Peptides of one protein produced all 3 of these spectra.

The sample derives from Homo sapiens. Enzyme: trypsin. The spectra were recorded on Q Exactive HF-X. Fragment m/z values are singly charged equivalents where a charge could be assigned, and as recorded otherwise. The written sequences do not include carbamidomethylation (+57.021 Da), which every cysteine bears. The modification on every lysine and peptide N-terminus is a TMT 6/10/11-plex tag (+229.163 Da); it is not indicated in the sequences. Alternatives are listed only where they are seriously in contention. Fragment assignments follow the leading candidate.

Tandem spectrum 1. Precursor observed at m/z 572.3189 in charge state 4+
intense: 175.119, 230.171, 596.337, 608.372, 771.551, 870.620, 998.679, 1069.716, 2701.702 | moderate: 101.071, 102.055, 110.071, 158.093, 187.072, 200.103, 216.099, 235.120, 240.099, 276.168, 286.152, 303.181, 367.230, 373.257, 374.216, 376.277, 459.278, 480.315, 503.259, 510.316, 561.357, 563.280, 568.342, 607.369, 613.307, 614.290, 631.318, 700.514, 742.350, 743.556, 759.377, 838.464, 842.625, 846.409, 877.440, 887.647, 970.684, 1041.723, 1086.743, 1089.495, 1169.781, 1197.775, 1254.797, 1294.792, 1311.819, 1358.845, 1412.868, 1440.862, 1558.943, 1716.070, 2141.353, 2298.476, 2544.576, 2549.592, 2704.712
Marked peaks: 175.12 -> y1, 303.18 -> y2, 374.22 -> y3, 503.26 -> y4, 631.32 -> y5, 759.38 -> y6, 846.41 -> y7, 1089.50 -> y10, 700.51 -> b2, 771.55 -> b3, 870.62 -> b4, 998.68 -> b5, 1069.72 -> b6, 1197.78 -> b7, 1254.80 -> b8, 1311.82 -> b9, 1440.86 -> b10, 158.09 -> y1-17, 286.15 -> y2-17, 613.31 -> y5-18, 614.29 -> y5-17, 742.35 -> y6-17, 1294.79 -> b9-17, 743.56 -> a3, 842.63 -> a4, 970.68 -> a5, 1041.72 -> a6, 1169.78 -> a7, 1412.87 -> a10, 187.07 -> GE internal, 200.10 -> QA internal, 216.10 -> SQ internal, 101.07 -> imm. Q, 102.06 -> imm. E, 230.17 -> cleaved tag
Top candidate: LKAVQAQGGESQQEAQR - confident

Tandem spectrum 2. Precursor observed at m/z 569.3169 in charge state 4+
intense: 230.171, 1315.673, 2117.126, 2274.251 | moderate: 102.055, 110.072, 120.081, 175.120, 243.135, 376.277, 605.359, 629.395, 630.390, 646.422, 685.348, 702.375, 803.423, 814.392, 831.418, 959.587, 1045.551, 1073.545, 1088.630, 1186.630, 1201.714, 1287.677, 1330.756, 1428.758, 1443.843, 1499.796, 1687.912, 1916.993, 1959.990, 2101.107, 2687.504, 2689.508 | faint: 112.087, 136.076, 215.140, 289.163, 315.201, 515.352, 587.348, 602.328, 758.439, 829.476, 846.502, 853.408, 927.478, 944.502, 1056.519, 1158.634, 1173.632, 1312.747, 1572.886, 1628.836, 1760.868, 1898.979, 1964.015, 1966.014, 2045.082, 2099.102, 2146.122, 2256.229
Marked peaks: 376.28 -> y1, 646.42 -> y3, 846.50 -> y5, 959.59 -> y6, 1088.63 -> y7, 1201.71 -> y8, 1330.76 -> y9, 1443.84 -> y10, 1572.89 -> y11, 1687.91 -> y12, 587.35 -> b3, 702.38 -> b4, 831.42 -> b5, 944.50 -> b6, 1073.55 -> b7, 1186.63 -> b8, 1315.67 -> b9, 1428.76 -> b10, 1499.80 -> b11, 1628.84 -> b12, 1898.98 -> b14, 515.35 -> y2-17, 629.40 -> y3-17, 315.20 -> y3-17^2+, 758.44 -> y4-17, 829.48 -> y5-17, 1312.75 -> y9-18, 685.35 -> b4-17, 814.39 -> b5-17, 927.48 -> b6-17, 1056.52 -> b7-17, 803.42 -> a5, 1045.55 -> a7, 1158.63 -> a8, 1287.68 -> a9, 2274.25 -> parent, 215.14 -> EL-28 internal, 243.14 -> EL internal, 102.06 -> imm. E, 112.09 -> imm. R-17, 230.17 -> cleaved tag
Top candidate: SNRDELELELAENRK - confident

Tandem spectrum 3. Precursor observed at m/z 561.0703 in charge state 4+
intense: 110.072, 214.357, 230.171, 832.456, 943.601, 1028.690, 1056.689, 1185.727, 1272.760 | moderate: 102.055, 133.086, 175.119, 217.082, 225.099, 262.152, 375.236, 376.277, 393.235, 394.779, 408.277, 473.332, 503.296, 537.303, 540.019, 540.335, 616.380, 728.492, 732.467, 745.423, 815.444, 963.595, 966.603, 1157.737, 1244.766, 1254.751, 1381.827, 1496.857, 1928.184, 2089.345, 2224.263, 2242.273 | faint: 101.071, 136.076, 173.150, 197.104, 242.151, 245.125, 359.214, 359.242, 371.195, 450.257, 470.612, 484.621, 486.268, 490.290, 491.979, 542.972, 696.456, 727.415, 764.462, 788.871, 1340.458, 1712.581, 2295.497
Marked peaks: 175.12 -> y1, 262.15 -> y2, 375.24 -> y3, 503.30 -> y4, 616.38 -> y5, 745.42 -> y6, 832.46 -> y7, 359.21 -> b1, 408.28 -> b3^2+, 943.60 -> b5, 1056.69 -> b6, 1185.73 -> b7, 1272.76 -> b8, 470.61 -> b9^3+, 1496.86 -> b10, 245.13 -> y2-17, 486.27 -> y4-17, 727.42 -> y6-18, 1254.75 -> b8-18, 1028.69 -> a6, 1157.74 -> a7, 1244.77 -> a8, 197.10 -> SH-28 internal, 217.08 -> ES internal, 225.10 -> SH internal, 242.15 -> LQ internal, 371.20 -> ELQ internal, 101.07 -> imm. Q, 102.06 -> imm. E, 110.07 -> imm. H, 230.17 -> cleaved tag
Top candidate: EKVAGIESHSELQISR - confident

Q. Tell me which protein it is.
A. Nuclear mitotic apparatus protein 1 (NUMA1, Q14980).